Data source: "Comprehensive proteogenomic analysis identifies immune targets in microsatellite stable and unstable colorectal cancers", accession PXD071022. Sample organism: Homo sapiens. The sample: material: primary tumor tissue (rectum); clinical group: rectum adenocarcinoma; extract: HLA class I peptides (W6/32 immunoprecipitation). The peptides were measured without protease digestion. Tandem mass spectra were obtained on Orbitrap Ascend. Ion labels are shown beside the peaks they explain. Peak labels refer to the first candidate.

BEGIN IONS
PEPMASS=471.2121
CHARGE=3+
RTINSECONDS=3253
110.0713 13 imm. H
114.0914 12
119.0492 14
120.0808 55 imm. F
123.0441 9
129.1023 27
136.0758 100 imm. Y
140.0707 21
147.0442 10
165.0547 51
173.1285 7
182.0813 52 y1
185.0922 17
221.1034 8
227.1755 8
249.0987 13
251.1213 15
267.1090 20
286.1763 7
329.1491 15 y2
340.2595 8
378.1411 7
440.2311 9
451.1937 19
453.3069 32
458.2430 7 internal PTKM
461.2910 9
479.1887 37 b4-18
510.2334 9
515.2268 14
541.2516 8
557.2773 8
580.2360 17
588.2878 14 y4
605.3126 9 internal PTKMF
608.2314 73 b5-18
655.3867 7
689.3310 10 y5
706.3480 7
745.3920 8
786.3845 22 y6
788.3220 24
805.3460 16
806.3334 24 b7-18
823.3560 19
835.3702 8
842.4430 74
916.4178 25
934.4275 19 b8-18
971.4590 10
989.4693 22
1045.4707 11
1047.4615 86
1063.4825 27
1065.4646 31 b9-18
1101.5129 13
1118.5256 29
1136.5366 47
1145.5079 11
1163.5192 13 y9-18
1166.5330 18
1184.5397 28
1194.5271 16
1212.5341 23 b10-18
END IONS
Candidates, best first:
- ETEHEPTKMFY: 99%
Modifications: none | Mass error: +1.3 ppm | Bond coverage: 5 of 10 | Protein: Protein polybromo-1 (PBRM1, Q86U86)